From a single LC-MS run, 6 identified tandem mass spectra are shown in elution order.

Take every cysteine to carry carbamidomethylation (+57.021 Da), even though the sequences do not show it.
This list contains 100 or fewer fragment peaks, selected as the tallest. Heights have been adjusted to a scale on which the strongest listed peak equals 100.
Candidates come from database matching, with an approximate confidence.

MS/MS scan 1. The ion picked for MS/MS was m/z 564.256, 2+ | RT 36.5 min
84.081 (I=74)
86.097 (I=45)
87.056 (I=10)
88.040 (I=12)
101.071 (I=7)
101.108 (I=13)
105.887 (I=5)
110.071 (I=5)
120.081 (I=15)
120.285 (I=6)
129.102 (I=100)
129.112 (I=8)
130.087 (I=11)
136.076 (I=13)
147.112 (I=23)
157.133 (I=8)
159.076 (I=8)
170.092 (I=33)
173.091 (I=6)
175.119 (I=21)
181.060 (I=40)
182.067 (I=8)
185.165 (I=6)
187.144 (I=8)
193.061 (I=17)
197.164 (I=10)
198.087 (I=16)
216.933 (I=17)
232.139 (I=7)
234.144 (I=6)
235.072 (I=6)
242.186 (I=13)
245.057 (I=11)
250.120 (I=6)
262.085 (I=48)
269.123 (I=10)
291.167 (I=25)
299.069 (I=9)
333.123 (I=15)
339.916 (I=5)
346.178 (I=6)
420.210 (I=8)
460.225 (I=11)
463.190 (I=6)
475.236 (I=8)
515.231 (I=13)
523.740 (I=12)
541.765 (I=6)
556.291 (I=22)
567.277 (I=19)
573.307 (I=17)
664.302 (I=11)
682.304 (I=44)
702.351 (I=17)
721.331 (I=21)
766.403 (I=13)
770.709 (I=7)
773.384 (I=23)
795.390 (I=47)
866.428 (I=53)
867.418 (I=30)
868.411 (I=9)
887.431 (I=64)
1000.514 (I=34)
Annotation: 147.112 (y1 +K); 234.144 (y2 +S); 291.167 (y3 +G); 420.210 (y4 +E); 567.277 (y5 +F); 682.304 (y6 +D); 795.390 (y7 +I); 866.428 (y8 +A); 262.085 (b2 +NM[Oxidation]); 333.123 (b3 +A); 129.102 (y1-18); 130.087 (y1-17); 198.087 (b2-64); 245.057 (b2-17); 269.123 (b3-64); 87.056 (a1); 84.081 (imm K-17); 86.097 (imm L/I); 88.040 (imm D); 101.108 (imm K); 120.081 (imm F)
Likeliest peptide: NM[Oxidation]AIDFEGSK
ID confidence: 0.99

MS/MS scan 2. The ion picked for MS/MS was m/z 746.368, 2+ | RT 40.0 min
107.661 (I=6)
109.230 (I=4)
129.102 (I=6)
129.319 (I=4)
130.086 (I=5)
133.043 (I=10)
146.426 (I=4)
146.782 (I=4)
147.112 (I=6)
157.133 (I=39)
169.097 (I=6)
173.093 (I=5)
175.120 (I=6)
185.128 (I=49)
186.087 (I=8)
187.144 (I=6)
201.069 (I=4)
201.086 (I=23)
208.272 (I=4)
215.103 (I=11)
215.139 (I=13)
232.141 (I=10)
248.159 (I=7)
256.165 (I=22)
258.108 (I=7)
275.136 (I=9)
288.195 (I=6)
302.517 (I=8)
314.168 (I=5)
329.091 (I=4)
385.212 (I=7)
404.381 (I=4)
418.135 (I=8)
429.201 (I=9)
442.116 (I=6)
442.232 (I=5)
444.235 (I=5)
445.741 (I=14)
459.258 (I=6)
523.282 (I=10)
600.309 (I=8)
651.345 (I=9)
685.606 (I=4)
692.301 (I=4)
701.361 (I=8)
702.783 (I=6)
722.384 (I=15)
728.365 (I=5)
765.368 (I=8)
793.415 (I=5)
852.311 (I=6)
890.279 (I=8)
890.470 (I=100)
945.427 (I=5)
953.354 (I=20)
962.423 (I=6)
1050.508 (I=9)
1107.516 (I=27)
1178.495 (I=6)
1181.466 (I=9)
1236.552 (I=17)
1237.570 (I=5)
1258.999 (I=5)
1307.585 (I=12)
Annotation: 147.112 (y1 +K); 248.159 (y2 +T); 523.282 (y4 +QF); 651.345 (y5 +Q); 722.384 (y6 +A); 793.415 (y7 +A); 890.470 (y8 +P); 445.741 (y8(2+)); 1050.508 (y9 +C); 1107.516 (y10 +G); 1236.552 (y11 +E); 1307.585 (y12 +A); 185.128 (b2 +AL); 256.165 (b3 +A); 385.212 (b4 +E); 442.232 (b5 +G); 129.102 (y1-18); 130.086 (y1-17); 157.133 (a2); 169.097 (int(PA)); 173.093 (int(AE-28)); 201.086 (int(AE)); 258.108 (int(AEG)); 314.168 (int(LAE)); 133.043 (imm C(cam))
Likeliest peptide: ALAEGCPAAQQFTK
ID confidence: 0.99

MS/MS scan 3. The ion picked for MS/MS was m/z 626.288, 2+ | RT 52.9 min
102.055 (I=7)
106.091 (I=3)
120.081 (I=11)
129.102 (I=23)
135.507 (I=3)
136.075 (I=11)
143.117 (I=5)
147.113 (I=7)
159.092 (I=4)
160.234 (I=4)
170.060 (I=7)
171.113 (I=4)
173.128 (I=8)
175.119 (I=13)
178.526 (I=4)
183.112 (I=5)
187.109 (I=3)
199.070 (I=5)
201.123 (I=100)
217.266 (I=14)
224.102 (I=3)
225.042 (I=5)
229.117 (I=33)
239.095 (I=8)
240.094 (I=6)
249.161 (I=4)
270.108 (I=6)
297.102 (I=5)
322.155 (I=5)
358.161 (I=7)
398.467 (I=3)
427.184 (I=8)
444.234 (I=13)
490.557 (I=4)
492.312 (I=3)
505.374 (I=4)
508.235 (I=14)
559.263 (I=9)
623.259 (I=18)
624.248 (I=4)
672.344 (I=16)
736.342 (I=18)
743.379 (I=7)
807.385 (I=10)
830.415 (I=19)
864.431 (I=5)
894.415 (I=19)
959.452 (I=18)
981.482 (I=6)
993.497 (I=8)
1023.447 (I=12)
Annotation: 175.119 (y1 +R); 322.155 (y2 +M[Oxidation]); 508.235 (y3 +W); 623.259 (y4 +D); 736.342 (y5 +L); 807.385 (y6 +A); 894.415 (y7 +S); 1023.447 (y8 +E); 229.117 (b2 +DI); 358.161 (b3 +E); 444.234 (y3-64); 559.263 (y4-64); 672.344 (y5-64); 743.379 (y6-64); 830.415 (y7-64); 427.184 (b4-18); 201.123 (a2); 102.055 (imm E); 159.092 (imm W)
Likeliest peptide: DIESALDWM[Oxidation]R
ID confidence: 0.99

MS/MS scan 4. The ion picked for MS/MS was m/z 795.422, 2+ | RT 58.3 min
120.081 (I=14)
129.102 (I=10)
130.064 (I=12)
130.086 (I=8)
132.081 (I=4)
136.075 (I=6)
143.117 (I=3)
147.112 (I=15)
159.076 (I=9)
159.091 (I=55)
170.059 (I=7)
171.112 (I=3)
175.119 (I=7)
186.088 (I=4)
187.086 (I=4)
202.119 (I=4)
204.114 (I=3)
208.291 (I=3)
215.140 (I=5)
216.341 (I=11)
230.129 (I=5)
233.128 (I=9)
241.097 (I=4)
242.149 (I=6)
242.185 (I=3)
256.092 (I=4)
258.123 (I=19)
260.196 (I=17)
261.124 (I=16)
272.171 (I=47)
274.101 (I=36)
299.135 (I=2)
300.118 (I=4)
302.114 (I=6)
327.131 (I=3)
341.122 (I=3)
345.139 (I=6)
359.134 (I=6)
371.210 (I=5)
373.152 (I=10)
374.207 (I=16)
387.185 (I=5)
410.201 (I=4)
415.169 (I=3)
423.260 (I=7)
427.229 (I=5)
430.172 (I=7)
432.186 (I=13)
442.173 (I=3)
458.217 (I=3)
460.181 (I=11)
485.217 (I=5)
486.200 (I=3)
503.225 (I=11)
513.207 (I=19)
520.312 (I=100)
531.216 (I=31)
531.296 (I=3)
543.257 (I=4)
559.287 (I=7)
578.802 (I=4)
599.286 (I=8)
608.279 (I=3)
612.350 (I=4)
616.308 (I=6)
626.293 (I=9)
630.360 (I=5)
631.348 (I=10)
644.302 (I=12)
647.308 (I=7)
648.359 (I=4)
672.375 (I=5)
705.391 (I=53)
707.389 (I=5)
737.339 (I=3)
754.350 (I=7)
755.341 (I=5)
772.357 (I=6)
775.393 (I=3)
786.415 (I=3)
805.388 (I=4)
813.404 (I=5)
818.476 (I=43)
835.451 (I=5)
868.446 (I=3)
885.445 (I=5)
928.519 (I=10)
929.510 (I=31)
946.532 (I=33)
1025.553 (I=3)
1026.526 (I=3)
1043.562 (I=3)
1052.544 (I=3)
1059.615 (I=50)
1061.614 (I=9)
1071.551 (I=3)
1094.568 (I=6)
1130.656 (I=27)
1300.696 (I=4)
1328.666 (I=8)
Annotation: 147.112 (y1 +K); 260.196 (y2 +L); 423.260 (y3 +Y); 520.312 (y4 +P); 705.391 (y6 +GQ); 818.476 (y7 +L); 946.532 (y8 +Q); 1059.615 (y9 +L); 1130.656 (y10 +A); 159.076 (b2 +TG); 274.101 (b3 +D); 460.181 (b4 +W); 531.216 (b5 +A); 644.302 (b6 +L); 772.357 (b7 +Q); 885.445 (b8 +L); 129.102 (y1-18); 130.086 (y1-17); 242.185 (y2-18); 631.348 (y5-17); 929.510 (y8-17); 256.092 (b3-18); 442.173 (b4-18); 513.207 (b5-18); 626.293 (b6-18); 754.350 (b7-18); 755.341 (b7-17); 432.186 (a4); 503.225 (a5); 616.308 (a6); 786.415 (p-18(2+)); 143.117 (int(LG-28)); 171.112 (int(LG)); 186.088 (int(GQ)); 230.129 (int(WA-28)); 233.128 (int(PY-28)); 242.149 (int(LQ)); 258.123 (int(WA)); 261.124 (int(PY)); 302.114 (int(DW)); 359.134 (int(GDW)); 371.210 (int(WAL)); 373.152 (int(DWA)); 374.207 (int(PYL)); 427.229 (int(QLGQ)); 430.172 (int(GDWA)); 136.075 (imm Y); 159.091 (imm W)
Likeliest peptide: TGDWALQLGQPYLK
ID confidence: 0.99

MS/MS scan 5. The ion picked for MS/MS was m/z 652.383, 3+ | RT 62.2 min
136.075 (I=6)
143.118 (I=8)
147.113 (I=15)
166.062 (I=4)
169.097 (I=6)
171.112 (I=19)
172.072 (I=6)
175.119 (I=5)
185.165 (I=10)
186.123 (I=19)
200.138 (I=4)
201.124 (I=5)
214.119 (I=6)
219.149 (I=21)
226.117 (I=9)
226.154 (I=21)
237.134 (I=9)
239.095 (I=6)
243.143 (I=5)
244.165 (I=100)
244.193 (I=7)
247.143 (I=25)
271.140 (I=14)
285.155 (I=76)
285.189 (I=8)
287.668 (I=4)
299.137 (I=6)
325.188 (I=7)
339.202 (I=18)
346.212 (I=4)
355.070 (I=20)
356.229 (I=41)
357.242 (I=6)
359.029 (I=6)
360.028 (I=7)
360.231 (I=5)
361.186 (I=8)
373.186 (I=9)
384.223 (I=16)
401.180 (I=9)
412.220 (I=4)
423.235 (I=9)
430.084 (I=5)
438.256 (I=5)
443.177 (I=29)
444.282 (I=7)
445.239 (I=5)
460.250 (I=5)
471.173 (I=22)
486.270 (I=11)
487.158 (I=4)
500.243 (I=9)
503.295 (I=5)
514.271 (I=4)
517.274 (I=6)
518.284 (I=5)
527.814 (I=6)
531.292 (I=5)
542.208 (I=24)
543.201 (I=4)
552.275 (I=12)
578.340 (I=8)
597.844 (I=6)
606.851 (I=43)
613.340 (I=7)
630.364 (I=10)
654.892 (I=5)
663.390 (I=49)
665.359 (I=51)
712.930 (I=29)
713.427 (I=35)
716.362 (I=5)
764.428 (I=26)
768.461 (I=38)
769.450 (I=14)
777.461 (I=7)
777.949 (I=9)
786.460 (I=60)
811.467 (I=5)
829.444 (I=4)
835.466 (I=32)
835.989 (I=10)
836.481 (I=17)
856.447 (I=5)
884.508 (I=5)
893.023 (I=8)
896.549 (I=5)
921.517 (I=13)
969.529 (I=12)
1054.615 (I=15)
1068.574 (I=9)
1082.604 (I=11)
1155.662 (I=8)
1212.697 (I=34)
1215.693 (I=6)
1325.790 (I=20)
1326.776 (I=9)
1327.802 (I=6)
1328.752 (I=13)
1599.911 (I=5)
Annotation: 147.113 (y1 +K); 244.165 (y2 +P); 444.282 (y4 +SL); 768.461 (y7 +PQV); 896.549 (y8 +K); 1054.615 (y10 +GT); 527.814 (y10(2+)); 1155.662 (y11 +T); 578.340 (y11(2+)); 1212.697 (y12 +G); 606.851 (y12(2+)); 1325.790 (y13 +I); 663.390 (y13(2+)); 712.930 (y14(2+) +V); 786.460 (y15(2+) +F); 835.989 (y16(2+) +V); 893.023 (y17(2+) +N); 921.517 (y18(2+) +G); 171.112 (b2 +LG); 285.155 (b3 +N); 384.223 (b4 +V); 531.292 (b5 +F); 630.364 (b6 +V); 226.154 (y2-18); 597.844 (y12-18(2+)); 777.461 (y15-18(2+)); 777.949 (y15-17(2+)); 884.508 (y17-17(2+)); 514.271 (b5-17); 613.340 (b6-17); 143.118 (a2); 356.229 (a4); 503.295 (a5); 172.072 (int(GN)); 186.123 (int(NV-28)); 201.124 (int(SL)); 214.119 (int(NV)); 219.149 (int(VF-28)); 226.117 (int(PQ)); 247.143 (int(VF)); 271.140 (int(GNV)); 325.188 (int(PQV)); 346.212 (int(VFV)); 360.231 (int(FVI)); 361.186 (int(NVF)); 412.220 (int(PQVS)); 713.427 (y14(2+) isotope)
Likeliest peptide: LGNVFVIGTGTKPQVSLPK
ID confidence: 0.99

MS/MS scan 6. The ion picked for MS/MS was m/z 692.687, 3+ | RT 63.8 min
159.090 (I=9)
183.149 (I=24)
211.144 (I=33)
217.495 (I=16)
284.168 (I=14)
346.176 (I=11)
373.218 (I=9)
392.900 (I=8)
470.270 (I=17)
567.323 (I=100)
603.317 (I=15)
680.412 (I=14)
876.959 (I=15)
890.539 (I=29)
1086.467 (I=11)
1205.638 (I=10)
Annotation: 373.218 (y3 +PTR); 470.270 (y4 +P); 567.323 (y5 +P); 284.168 (y5(2+)); 680.412 (y6 +L); 890.539 (y8 +PI); 346.176 (b3-18); 183.149 (int(PI-28)); 211.144 (int(PI)); 159.090 (imm W)
Likeliest peptide: YSLFDGWESTPILPPPTR
ID confidence: 0.90

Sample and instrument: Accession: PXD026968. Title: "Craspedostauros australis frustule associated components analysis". Organism of origin: Craspedostauros australis. Proteomic characterization of frustule associated components (FACs) from the fouling diatom Craspedostauros australis, to identify the polypeptide (caFAP1) that forms the cell wall coating. Anion-exchange purified FACs were analysed as gel bands, and the whole urea/DTT cell wall extract was analysed in gel pieces. Recorded for this sample: material: frustule (cell wall) extract. Cleavage enzyme: trypsin. Data acquired on Q Exactive HF.